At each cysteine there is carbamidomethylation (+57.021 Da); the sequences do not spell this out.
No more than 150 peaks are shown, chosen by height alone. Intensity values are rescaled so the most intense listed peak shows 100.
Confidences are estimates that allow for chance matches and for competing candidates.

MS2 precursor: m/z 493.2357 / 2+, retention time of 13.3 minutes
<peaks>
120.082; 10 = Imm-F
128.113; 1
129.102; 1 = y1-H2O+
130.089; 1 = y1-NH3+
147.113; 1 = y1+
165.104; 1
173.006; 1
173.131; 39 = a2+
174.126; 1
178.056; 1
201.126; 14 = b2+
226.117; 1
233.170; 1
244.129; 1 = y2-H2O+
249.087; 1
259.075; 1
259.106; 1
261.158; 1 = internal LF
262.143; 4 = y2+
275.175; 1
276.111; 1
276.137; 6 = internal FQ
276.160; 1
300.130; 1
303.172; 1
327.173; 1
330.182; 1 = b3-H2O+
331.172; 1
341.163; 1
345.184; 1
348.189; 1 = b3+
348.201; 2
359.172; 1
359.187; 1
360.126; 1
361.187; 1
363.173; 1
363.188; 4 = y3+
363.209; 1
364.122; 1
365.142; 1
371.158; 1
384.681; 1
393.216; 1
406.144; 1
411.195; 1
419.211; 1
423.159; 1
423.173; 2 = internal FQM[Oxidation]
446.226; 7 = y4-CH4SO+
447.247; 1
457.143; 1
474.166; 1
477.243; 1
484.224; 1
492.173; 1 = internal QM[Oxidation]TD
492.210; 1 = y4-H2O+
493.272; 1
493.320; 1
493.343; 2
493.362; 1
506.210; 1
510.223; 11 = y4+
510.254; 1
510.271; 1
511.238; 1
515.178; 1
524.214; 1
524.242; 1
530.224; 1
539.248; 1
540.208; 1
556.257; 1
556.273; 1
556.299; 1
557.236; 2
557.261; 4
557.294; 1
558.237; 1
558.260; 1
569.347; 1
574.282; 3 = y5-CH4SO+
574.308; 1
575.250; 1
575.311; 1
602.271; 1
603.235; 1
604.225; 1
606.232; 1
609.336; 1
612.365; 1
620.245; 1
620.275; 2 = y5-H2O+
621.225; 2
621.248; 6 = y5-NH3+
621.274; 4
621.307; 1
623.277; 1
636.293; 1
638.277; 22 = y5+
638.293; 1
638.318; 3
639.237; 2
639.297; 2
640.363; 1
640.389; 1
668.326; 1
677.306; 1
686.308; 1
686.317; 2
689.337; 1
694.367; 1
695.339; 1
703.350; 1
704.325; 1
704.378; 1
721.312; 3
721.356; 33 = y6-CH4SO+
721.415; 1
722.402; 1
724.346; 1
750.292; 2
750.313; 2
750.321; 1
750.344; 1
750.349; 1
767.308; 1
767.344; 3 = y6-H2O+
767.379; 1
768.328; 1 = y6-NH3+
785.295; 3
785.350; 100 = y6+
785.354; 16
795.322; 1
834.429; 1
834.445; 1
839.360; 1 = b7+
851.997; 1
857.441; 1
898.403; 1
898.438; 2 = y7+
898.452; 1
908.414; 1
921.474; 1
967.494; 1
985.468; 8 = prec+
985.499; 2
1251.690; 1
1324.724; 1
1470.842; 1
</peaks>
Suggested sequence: SLFQM[Oxidation]TDK, 99%
Chemical formula: C42H68N10O15S
Theoretical neutral mass: 984.4586 Da
Mass error: -1.8 ppm
Cleavages seen: 7 of 7
Neutral mass: 984.457 Da
Order taken from the database: none

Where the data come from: This one is from Penaeus vannamei. Conditions of this sample: material: hemolymph. Proteins were cut into peptides with trypsin. Instrument: TripleTOF 5600.